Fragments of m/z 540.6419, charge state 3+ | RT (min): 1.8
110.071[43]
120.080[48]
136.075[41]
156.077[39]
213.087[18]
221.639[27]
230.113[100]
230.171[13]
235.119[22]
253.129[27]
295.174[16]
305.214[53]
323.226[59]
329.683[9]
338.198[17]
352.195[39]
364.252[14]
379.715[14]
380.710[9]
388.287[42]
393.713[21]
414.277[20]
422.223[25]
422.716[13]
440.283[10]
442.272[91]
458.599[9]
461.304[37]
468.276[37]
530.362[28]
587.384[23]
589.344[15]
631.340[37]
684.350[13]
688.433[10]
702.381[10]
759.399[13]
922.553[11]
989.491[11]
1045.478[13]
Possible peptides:
  [TMTpro]-HFNTGPK[TMTpro]PN (confidence 0.85)
  something else (confidence 0.15)
Monoisotopic mass: 1618.9077 Da | Mass error: -2.3 ppm | Bond coverage: 4 of 8 | Protein match: Serine/threonine-protein kinase DCLK1 (DCLK1, O15075) | Protein's organism: Homo sapiens | Measured neutral mass: 1618.904 Da | Specificity: one end was not made by the enzyme | Residues the ladder does not order: T4-K7, P8-N9
Identified fragments: 230.113 (y2), 442.272 (b1), 221.639 (b1²⁺), 589.344 (b2), 295.174 (b2²⁺), 352.195 (b3²⁺), 213.087 (y2-NH3), 393.713 (b4-H2O²⁺), 422.223 (b5-H2O²⁺), 422.716 (b5-NH3²⁺), 414.277 (a1), 530.362 (PK[TMTpro] internal), 587.384 (GPK[TMTpro] internal), 688.433 (TGPK[TMTpro] internal), 110.071 (imm. H), 120.080 (imm. F), 305.214 (tag ion)

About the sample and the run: Source species: Homo sapiens. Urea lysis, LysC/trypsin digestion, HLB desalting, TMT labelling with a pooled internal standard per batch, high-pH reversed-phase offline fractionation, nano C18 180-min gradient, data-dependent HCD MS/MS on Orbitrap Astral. The sample: run type: fraction series; material: spinal cord tissue; extract: high-pH reversed-phase peptide fraction; fraction: 06. Digestion: trypsin. Fragmentation by HCD; spectra measured on Orbitrap Astral.